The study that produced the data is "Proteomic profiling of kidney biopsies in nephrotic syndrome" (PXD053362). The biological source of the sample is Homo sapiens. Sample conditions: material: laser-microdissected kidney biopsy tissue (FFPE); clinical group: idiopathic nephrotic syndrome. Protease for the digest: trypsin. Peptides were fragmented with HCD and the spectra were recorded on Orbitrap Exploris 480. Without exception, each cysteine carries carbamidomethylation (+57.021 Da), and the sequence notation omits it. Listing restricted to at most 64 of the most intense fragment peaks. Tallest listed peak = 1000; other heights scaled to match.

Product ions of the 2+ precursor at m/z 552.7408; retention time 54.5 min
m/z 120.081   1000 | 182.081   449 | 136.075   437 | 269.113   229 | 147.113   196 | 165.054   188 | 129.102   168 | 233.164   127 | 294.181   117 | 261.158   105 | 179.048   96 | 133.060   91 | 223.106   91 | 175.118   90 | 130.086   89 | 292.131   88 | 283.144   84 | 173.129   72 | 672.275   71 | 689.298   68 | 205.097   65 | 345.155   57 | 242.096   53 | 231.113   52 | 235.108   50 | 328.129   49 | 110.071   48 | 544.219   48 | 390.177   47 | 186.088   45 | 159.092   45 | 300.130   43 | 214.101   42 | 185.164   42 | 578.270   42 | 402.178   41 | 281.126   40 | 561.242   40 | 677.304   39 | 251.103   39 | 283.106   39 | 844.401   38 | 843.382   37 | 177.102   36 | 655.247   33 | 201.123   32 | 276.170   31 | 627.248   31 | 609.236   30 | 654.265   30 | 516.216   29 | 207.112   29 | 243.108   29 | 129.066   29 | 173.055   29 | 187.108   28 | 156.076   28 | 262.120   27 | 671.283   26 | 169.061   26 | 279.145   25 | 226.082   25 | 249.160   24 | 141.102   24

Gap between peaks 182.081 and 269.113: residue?
Spacing 87.032 -> serine (S), residue mass 87.032.

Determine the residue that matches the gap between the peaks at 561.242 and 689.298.
Subtraction gives 128.056, which matches the residue mass of glutamine (Q) (128.059).

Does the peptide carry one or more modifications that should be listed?
No, there is none to report.

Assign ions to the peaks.
182.081 [y1+ +Y], 269.113 [y2+ +S], 205.097 [b2+ +FG], 262.120 [b3+ +G], 390.177 [b4+ +Q], 561.242 [b6+ +GN], 689.298 [b7+ +Q], 251.103 [y2-H2O+], 671.283 [b7-H2O+], 672.275 [b7-NH3+], 177.102 [a2+], 186.088 [internal GQ], 207.112 [internal FS-CO], 235.108 [internal FS], 243.108 [internal NQ], 300.130 [internal QGN], 120.081 [imm. F], 136.075 [imm. Y]

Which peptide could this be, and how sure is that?
  FGGQGNQFSY (0.99)

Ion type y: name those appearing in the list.
y1 and y2.

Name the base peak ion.
Identity of m/z 120.081: imm. F - the immonium ion of phenylalanine.